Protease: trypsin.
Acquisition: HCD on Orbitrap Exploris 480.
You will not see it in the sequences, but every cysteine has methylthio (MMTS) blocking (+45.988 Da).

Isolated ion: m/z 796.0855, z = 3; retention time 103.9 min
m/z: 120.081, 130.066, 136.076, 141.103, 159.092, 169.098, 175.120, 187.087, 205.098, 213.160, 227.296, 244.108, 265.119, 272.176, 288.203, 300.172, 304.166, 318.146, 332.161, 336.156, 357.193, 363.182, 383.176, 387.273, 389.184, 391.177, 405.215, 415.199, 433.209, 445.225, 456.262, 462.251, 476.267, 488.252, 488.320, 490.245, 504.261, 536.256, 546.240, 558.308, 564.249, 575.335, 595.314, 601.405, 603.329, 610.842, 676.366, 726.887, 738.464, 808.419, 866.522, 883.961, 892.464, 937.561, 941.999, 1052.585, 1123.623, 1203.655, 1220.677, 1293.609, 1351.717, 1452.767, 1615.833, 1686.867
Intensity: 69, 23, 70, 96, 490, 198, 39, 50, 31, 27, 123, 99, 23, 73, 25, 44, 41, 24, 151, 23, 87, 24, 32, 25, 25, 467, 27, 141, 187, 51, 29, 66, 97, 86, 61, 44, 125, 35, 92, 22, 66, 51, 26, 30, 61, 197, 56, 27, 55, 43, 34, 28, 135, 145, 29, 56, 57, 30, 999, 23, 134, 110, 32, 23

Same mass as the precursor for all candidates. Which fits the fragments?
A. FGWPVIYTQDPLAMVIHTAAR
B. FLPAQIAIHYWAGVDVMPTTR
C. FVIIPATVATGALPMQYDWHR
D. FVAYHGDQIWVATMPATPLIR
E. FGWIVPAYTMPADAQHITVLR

E (FGWIVPAYTMPADAQHITVLR). Per candidate, the matched b and y ions number 4 for A, 2 for B, 1 for C, 2 for D and 25 for E.

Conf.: confident, 99%
Identified fragments: 120.08 = imm. F, 136.08 = imm. Y, 141.10 = internal PA-CO, 159.09 = imm. W, 169.10 = internal PA, 175.12 = y1, 187.09 = b2-H2O, 205.10 = b2, 213.16 = internal IV, 244.11 = internal GW, 265.12 = internal YT, 272.18 = internal WI-CO, 288.20 = y2, 300.17 = internal WI, 318.15 = internal AYT-H2O, 332.16 = internal PAY, 336.16 = internal AYT, 357.19 = internal GWI, 363.18 = a3, 387.27 = y3, 391.18 = b3, 433.21 = internal PAYT, 456.26 = internal GWIV, 476.27 = a4, 488.32 = y4, 504.26 = b4, 564.25 = internal PAYTM, 575.34 = a5, 601.41 = y5, 603.33 = b5, 610.84 = y11^2+, 676.37 = y12^2+, 726.89 = y13^2+, 738.46 = y6, 808.42 = y14^2+, 866.52 = y7, 892.46 = y16^2+, 937.56 = y8, 942.00 = y17^2+, 1052.59 = y9, 1123.62 = y10, 1203.66 = y11-NH3, 1220.68 = y11, 1351.72 = y12, 1452.77 = y13, 1615.83 = y14, 1686.87 = y15